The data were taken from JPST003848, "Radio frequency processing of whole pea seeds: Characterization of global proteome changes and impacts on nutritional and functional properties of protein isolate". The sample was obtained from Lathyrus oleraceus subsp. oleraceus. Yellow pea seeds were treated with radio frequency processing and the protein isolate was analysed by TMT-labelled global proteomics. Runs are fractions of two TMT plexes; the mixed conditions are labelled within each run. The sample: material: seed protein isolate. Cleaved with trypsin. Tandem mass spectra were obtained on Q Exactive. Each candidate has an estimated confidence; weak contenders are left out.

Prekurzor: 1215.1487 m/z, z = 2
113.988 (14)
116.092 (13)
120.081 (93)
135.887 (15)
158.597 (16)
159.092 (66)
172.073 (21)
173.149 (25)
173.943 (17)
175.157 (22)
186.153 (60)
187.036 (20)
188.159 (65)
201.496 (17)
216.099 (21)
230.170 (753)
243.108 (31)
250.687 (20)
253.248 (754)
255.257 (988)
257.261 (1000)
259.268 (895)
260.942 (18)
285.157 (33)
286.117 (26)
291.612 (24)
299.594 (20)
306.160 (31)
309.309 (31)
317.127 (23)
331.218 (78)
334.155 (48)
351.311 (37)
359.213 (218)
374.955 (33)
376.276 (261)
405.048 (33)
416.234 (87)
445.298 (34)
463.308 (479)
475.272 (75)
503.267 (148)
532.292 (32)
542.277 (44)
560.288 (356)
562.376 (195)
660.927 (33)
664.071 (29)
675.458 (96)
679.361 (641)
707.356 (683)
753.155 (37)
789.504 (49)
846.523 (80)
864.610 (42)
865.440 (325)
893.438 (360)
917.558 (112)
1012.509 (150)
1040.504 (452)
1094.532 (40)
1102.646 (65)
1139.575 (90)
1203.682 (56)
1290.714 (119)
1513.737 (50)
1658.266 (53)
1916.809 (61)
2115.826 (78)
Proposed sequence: (+229.16)-EGSGFWFVSTGGAAGNLVSK(+229.16), secure, 99%
Modified residues: a TMT 6/10/11-plex tag on the N-terminus and a TMT 6/10/11-plex tag on K20; Elemental formula: C105[13C]8H171N25[15N]2O32; Calculated mass: 2428.2793 Da; Precursor error: +1.5 ppm; Explained intensity: 57%; Backbone bonds with an ion: 17 of 19; Protein match: Uncharacterized protein (KIW84_051073, A0A9D5ADD6); Protein positions: 119-138; Taxon: Pisum sativum; Observed mass: 2428.283 Da
Fragment ions: 120.081: Imm-F; 159.092: Imm-W; 216.099: int TGG; 230.170: cleaved tag; 243.108: int AGN; 285.157: int GNL; 331.218: a1; 359.213: b1; 376.276: y1; 416.234: b2; 445.298: y2-18; 463.308: y2; 475.272: a3; 503.267: b3; 532.292: a4; 542.277: b4-18; 560.288: b4; 562.376: y3; 675.458: y4; 679.361: a5; 707.356: b5; 789.504: y5; 846.523: y6; 865.440: a6; 893.438: b6; 917.558: y7; 1012.509: a7; 1040.504: b7; 1102.646: y10; 1139.575: b8; 1203.682: y11; 1290.714: y12